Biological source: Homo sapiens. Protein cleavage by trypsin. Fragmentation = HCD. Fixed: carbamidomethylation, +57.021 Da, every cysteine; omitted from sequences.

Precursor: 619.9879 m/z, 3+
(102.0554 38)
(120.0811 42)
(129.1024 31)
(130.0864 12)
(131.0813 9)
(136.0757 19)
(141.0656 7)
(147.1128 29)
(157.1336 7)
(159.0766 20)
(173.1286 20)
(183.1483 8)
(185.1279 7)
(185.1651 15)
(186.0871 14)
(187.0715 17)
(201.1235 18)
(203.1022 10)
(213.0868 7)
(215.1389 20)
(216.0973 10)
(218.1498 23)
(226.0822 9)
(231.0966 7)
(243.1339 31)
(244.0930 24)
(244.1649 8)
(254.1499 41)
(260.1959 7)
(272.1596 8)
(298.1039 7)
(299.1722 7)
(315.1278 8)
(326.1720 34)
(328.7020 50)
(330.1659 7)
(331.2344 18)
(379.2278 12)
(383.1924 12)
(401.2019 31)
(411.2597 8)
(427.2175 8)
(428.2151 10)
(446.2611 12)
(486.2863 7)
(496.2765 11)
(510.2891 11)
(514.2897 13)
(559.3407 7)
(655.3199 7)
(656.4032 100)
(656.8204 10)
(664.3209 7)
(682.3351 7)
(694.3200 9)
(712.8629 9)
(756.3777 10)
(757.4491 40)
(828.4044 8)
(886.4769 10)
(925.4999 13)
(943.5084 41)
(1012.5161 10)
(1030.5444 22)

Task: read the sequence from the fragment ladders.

Neutral precursor mass: 1856.942 Da, from m/z 619.9879 at charge 3+.

The y-ion series, read from the C-terminus, with a start of 19.018 (water plus a proton):
y1 147.1128: +128.0950 = K
y2 218.1498: +71.0370 = A
y3 331.2344: +113.0846 = L/I
y4 446.2611: +115.0267 = D
y5 559.3407: +113.0796 = L/I
y6 656.4032: +97.0625 = P
y7 757.4491: +101.0459 = T
y8 886.4769: +129.0278 = E
y9 943.5084: +57.0315 = G
y10 1030.5444: +87.0360 = S
Subtract the last y ion from the whole peptide (MH+): 827.40 = unidentified residues

Stepping through the b ions from the N-terminus, beginning from a proton (1.007):
b2 159.0766: +158.0693 = tentatively A + S, or G + T, order unknown
b3 272.1596: +113.0830 = L/I
b4 401.2019: +129.0423 = E
b5 514.2897: +113.0878 = L/I
b? 828.4044: +314.1147 = unidentified residues

Reading, N- to C-terminus: (158.0693 Da)LEL(314.1147 Da)SGETPLDLAK (unresolved stretches are given as masses). Read L as L or I.

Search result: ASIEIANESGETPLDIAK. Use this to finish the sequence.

AS weighs 158.069, for the gap of 158.0693.
ANE weighs 314.123, for the gap of 314.1147.
Whole peptide: calculated 1856.937 Da, measured 1856.942.

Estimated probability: 0.99
Identified fragments: y6+ at 656.4032, y6++ at 328.7020, b3-H2O+ at 254.1499, y9+ at 943.5084, y7+ at 757.4491, immonium E at 102.0554, int(PLD) at 326.1720, y1-H2O+ at 129.1024, b4+ at 401.2019, int(IE) at 243.1339, y1+ at 147.1128, int(NE) at 244.0930, y2+ at 218.1498, y10+ at 1030.5444, int(IE-CO) at 215.1389, b2+ at 159.0766, y3+ at 331.2344, y2-NH3+ at 201.1235, int(GE) at 187.0715, int(AN) at 186.0871, b5+ at 514.2897, y9-H2O+ at 925.4999, y1-NH3+ at 130.0864, b4-H2O+ at 383.1924, y4+ at 446.2611, y7++ at 379.2278, int(PLDIA) at 510.2891, b5-H2O+ at 496.2765, int(EIAN) at 428.2151, y8+ at 886.4769, int(ET-CO) at 203.1022, int(NE-CO) at 216.0973, y10-H2O+ at 1012.5161, a2+ at 131.0813, int(NE-H2O) at 226.0822, b8+ at 828.4044, a3+ at 244.1649, int(ANE) at 315.1278, int(TPLD) at 427.2175, b3+ at 272.1596, int(ET) at 231.0966, b2-H2O+ at 141.0656, int(ET-H2O) at 213.0868, int(SIE) at 330.1659, y5+ at 559.3407, b7-NH3+ at 682.3351, int(IA-CO) at 157.1336, int(IA) at 185.1279, y13-NH3++ at 664.3209, int(IAN) at 299.1722